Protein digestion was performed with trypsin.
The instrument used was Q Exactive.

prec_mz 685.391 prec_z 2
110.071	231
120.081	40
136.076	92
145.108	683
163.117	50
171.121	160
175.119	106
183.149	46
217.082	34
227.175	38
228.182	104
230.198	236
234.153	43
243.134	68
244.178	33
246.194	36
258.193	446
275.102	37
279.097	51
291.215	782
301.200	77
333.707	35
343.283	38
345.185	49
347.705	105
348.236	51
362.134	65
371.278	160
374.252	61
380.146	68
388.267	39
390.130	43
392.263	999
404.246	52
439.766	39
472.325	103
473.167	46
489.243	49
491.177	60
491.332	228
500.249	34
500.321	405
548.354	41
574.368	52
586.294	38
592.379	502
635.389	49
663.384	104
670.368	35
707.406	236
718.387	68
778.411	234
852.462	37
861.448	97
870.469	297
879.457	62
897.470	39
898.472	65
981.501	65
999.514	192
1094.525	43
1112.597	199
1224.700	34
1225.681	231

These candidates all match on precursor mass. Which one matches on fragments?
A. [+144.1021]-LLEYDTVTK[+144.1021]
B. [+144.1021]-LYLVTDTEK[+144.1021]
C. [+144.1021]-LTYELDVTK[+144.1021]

Option A. Compare the matched b and y ions: 14 for A, 3 for B and 6 for C.

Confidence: 99%
Peak labels: 136.076: imm Y; 145.108: tag ion; 217.082: internal-DT; 230.198: a1; 243.134: internal-LE; 258.193: b1; 279.097: internal-YD; 291.215: y1; 343.283: a2; 362.134: internal-YDT-H2O; 371.278: b2; 374.252: y2-H2O; 380.146: internal-YDT; 392.263: y2; 472.325: a3; 491.332: y3; 500.321: b3; 574.368: y4-H2O; 592.379: y4; 635.389: a4; 663.384: b4; 707.406: y5; 778.411: b5; 852.462: y6-H2O; 861.448: b6-H2O; 870.469: y6; 879.457: b6; 981.501: y7-H2O; 999.514: y7; 1112.597: y8